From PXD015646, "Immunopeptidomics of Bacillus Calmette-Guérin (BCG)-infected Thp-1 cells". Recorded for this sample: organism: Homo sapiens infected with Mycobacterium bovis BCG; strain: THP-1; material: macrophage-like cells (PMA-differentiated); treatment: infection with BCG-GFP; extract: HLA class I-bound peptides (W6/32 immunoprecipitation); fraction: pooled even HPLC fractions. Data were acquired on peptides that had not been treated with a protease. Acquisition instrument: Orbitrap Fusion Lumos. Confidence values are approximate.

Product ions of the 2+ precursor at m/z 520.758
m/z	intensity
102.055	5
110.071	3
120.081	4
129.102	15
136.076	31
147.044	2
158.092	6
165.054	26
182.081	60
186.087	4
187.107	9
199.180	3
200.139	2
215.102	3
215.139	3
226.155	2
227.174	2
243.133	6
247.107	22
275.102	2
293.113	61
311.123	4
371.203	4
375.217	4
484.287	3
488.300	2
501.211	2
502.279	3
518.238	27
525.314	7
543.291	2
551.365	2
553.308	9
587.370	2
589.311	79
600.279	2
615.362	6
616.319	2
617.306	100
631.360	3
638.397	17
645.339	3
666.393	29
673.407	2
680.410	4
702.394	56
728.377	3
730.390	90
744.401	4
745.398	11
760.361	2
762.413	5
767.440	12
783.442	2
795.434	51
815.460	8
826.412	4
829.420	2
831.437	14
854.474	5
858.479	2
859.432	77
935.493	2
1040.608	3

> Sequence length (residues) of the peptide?
The peptide is 8 residues long.

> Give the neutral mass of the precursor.
Multiplying (m/z − 1.00728) by 2 gives a neutral mass of 1039.501 Da.

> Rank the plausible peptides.
DVRM[+15.9949]VIEY, confident

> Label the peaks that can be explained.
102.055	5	imm. E
110.071	3	unassigned
120.081	4	unassigned
129.102	15	unassigned
136.076	31	imm. Y
147.044	2	unassigned
158.092	6	unassigned
165.054	26	unassigned
182.081	60	y_1
186.087	4	unassigned
187.107	9	a_2
199.180	3	unassigned
200.139	2	unassigned
215.102	3	b_2
215.139	3	int IE-CO
226.155	2	unassigned
227.174	2	unassigned
243.133	6	int IE
247.107	22	unassigned
275.102	2	unassigned
293.113	61	y_2-H2O
311.123	4	y_2
371.203	4	b_3
375.217	4	unassigned
484.287	3	unassigned
488.300	2	unassigned
501.211	2	b_4-NH3
502.279	3	int VRM[+15.9949]V
518.238	27	b_4
525.314	7	unassigned
543.291	2	unassigned
551.365	2	unassigned
553.308	9	b_5-CH4SO
587.370	2	unassigned
589.311	79	a_5
600.279	2	b_5-NH3
615.362	6	unassigned
616.319	2	unassigned
617.306	100	b_5
631.360	3	unassigned
638.397	17	unassigned
645.339	3	unassigned
666.393	29	b_6-CH4SO
673.407	2	unassigned
680.410	4	unassigned
702.394	56	a_6
728.377	3	unassigned
730.390	90	b_6
744.401	4	unassigned
745.398	11	unassigned
760.361	2	unassigned
762.413	5	y_6-CH4SO
767.440	12	unassigned
783.442	2	unassigned
795.434	51	b_7-CH4SO
815.460	8	unassigned
826.412	4	y_6
829.420	2	unassigned
831.437	14	a_7
854.474	5	unassigned
858.479	2	unassigned
859.432	77	b_7
935.493	2	unassigned
1040.608	3	unassigned